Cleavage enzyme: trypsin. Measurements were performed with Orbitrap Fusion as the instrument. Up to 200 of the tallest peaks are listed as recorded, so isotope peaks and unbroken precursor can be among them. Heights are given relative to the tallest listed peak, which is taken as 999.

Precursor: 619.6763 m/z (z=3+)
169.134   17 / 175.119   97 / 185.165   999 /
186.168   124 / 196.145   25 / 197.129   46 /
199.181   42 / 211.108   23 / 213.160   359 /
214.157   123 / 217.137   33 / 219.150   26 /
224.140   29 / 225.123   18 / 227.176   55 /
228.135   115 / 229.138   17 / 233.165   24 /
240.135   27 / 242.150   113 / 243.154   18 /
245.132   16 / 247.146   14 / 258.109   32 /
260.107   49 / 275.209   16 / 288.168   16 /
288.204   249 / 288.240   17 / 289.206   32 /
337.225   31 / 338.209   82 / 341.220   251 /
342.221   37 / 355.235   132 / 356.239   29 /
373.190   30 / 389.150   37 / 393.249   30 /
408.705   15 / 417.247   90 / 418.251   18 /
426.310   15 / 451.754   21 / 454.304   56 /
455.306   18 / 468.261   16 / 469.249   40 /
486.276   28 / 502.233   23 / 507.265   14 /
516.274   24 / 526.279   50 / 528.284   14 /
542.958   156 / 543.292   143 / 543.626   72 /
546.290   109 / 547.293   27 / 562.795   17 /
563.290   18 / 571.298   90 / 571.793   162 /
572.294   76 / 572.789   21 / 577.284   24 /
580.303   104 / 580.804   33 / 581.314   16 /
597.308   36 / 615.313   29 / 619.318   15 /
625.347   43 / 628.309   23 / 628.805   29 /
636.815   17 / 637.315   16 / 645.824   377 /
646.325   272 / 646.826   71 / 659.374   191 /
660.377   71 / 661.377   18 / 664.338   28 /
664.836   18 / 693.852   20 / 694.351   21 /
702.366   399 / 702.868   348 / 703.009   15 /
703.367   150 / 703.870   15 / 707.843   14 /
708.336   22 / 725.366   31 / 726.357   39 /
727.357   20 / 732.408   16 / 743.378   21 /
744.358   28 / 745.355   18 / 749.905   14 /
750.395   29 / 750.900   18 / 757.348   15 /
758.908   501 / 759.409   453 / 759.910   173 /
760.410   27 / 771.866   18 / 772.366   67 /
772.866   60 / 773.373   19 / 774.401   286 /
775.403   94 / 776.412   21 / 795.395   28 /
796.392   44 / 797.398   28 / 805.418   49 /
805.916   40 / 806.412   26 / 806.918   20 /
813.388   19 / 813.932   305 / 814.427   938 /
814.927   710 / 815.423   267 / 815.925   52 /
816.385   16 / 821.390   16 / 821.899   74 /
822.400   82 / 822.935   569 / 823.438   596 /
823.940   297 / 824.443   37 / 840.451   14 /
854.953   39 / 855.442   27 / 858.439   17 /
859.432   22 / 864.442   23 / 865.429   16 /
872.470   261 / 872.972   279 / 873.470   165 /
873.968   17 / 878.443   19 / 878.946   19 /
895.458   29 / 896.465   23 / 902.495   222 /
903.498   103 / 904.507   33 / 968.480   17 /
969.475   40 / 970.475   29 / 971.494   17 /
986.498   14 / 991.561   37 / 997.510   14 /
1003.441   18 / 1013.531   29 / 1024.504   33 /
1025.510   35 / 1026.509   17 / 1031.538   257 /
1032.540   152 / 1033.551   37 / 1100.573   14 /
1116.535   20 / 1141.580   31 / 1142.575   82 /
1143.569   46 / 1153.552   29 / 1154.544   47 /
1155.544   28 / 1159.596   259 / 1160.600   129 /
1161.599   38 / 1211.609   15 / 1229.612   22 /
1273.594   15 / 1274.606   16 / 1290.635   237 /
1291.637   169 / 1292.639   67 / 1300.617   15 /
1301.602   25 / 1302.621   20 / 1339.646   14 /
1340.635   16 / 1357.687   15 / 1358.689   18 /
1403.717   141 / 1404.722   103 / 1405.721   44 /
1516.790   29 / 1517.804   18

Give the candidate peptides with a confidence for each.
IVQLLMQEKDLEEIR, 0.99

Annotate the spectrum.
185.165 a2 | 814.427 y13-17^2+ | 814.927 y13-17^2+ M+1 | 823.438 y13^2+ M+1 | 822.935 y13^2+ | 758.908 y12^2+ | 759.409 y12^2+ M+1 | 702.366 y11^2+ | 645.824 y10^2+ | 213.160 b2 | 702.868 y11^2+ M+1 | 813.932 y13-18^2+ | 823.940 y13^2+ M+2 | 774.401 y6 | 872.972 y14^2+ M+1 | 646.325 y10^2+ M+1 | 815.423 y13-17^2+ M+2 | 872.470 y14^2+ | 1159.596 y9 | 1031.538 y8 | 341.220 b3 | 288.204 y2 | 1290.635 y10 | 902.495 y7 | 659.374 y5 | 759.910 y12^2+ M+2 | 1291.637 y10 M+1 | 873.470 y14^2+ M+2 | 571.793 y9-17^2+ | 1032.540 y8 M+1 | 703.367 y11^2+ M+2 | 1403.717 y11 | 355.235 internal-QLL | 1160.600 y9 M+1 | 186.168 a2 M+1 | 214.157 internal-QL-28 | 228.135 internal-VQ | 242.150 internal-QL | 546.290 y4 | 580.303 y9^2+ | 1404.722 y11 M+1 | 903.498 y7 M+1 | 175.119 y1 | 775.403 y6 M+1 | 571.298 y9-18^2+ | 417.247 y3 | 1142.575 y9-17 | 572.294 y9-17^2+ M+1 | 660.377 y5 M+1 | 646.826 y10^2+ M+2 | 1292.639 y10 M+2 | 454.304 b4 | 227.176 internal-LL | 815.925 y13-17^2+ M+3 | 260.107 internal-MQ | 1143.569 y9-17 M+1 | 1405.721 y11 M+2 | 199.181 internal-LL-28 | 1161.599 y9 M+2 | 824.443 y13^2+ M+3 | 389.150 internal-MQE | 1033.551 y8 M+2 | 342.221 b3 M+1 | 904.507 y7 M+2 | 217.137 internal-LM-28 | 580.804 y9^2+ M+1 | 289.206 y2 M+1 | 258.109 internal-QE | 1141.580 y9-18 | 373.190 internal-LMQ | 750.395 y12-17^2+ | 1013.531 y8-18 | 356.239 internal-QLL M+1 | 486.276 internal-QLLM | 547.293 y4 M+1 | 760.410 y12^2+ M+3 | 516.274 y8^2+ | 502.233 internal-LMQE | 776.412 y6 M+2 | 451.754 y7^2+ | 694.351 y11-17^2+ M+1 | 572.789 y9-17^2+ M+2 | 693.852 y11-17^2+ | 750.900 y12-17^2+ M+1 | 418.251 y3 M+1 | 243.154 internal-QL M+1 | 455.306 b4 M+1 | 661.377 y5 M+2 | 229.138 internal-VQ M+1 | 873.968 y14^2+ M+3 | 636.815 y10-18^2+ | 637.315 y10-18^2+ M+1 | 581.314 y9^2+ M+2 | 245.132 internal-LM | 426.310 a4 | 703.870 y11^2+ M+3 | 528.284 y4-18 | 749.905 y12-18^2+ | 507.265 y8-18^2+

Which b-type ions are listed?
b2, b3 and b4.